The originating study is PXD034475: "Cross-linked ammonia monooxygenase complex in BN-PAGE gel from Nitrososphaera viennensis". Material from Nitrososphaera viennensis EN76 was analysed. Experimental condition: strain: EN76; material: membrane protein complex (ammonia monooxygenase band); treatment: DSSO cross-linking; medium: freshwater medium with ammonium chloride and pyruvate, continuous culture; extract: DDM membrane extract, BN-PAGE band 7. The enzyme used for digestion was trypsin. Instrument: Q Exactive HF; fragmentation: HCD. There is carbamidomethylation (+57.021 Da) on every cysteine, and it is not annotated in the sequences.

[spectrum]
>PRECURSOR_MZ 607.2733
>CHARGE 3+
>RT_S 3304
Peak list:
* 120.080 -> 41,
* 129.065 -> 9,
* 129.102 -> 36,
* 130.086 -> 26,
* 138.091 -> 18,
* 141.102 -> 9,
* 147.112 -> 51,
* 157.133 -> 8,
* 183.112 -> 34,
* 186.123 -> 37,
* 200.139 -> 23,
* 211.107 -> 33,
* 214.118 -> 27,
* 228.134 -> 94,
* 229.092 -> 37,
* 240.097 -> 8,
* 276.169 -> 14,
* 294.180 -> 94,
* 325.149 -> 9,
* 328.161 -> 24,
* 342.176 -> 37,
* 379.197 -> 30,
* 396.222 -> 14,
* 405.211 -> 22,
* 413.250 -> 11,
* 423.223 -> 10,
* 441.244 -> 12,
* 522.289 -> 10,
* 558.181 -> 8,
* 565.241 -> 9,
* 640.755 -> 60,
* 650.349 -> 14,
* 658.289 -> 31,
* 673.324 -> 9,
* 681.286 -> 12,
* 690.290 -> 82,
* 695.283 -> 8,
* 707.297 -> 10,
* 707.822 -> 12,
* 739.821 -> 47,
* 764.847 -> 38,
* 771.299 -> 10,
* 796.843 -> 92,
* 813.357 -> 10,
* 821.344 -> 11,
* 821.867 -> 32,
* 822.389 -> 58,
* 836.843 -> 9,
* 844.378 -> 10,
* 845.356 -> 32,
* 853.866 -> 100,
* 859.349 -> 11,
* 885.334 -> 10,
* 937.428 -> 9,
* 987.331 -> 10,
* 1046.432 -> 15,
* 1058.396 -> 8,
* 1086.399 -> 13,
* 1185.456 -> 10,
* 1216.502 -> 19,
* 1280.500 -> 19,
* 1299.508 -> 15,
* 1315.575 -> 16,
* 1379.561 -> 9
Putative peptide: INNVVSM(ox)SDGDQVEFK, carrying a sodium ion in place of a proton (+21.982 Da) at an undetermined site [90%]
Taxon: Nitrososphaera viennensis
Neutral mass: 1818.798 Da
Interpreted peaks:
y1 147.112
y2 294.180
y3 423.223
y4 522.289
y5 650.349
y7 822.389
y9 1046.432
y11 1280.500
y11²⁺ 640.755
y12 1379.561
y12²⁺ 690.290
y13²⁺ 739.821
y14²⁺ 796.843
y15²⁺ 853.866
b2 228.134
b3 342.176
b4 441.244
y1-H2O 129.102
y1-NH3 130.086
y2-H2O 276.169
y3-H2O 405.211
y11-CH4SO 1216.502
y12-CH4SO 1315.575
y12-CH4SO²⁺ 658.289
y12-H2O²⁺ 681.286
y13-CH4SO²⁺ 707.822
y14-CH4SO²⁺ 764.847
y15-CH4SO²⁺ 821.867
y15-NH3²⁺ 845.356
b2-NH3 211.107
b3-NH3 325.149
b8-NH3 844.378
a2 200.139
a4 413.250
int(NV-CO) 186.123
int(NV) 214.118
int(NN) 229.092
int(NNV) 328.161
imm(F) 120.080